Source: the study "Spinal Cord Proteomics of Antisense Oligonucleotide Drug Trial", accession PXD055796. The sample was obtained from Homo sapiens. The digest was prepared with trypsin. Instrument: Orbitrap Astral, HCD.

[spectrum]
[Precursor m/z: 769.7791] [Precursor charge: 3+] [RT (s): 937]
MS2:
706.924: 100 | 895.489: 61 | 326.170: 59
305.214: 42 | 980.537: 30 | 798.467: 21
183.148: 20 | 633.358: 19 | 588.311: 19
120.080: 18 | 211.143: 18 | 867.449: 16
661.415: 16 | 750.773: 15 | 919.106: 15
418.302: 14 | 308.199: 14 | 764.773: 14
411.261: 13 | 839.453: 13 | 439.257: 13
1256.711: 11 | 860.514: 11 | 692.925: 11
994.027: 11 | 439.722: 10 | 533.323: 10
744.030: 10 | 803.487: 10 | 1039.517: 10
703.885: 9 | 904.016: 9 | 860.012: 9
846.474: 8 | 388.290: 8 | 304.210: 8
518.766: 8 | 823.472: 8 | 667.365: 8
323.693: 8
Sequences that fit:
1. [+304.2071]-LDGNYLK[+304.2071]PPIPLDLM	85%
2. other	15%
Modifications: a TMTpro tag on the N-terminus and a TMTpro tag on K7
Error: -2.2 ppm
Matched intensity: 58%
Cleavages seen: 6 of 14
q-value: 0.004
From protein: Prolargin (PRELP, P51888)
Residues: 357-371
Observed mass: 2306.315 Da
Termini: one end was not made by the enzyme
Stretches of unproven order: G3-Y5, P8-I10, P11-M15
Ion assignments:
706.924: b7++
895.489: y8
326.170: int PLD
305.214: whole tag
980.537: b6
633.358: int PPIPLD
588.311: y5
867.449: b5
418.302: b1
308.199: int PPI
839.453: a5
439.257: int IPLD
860.514: b10++
533.323: b2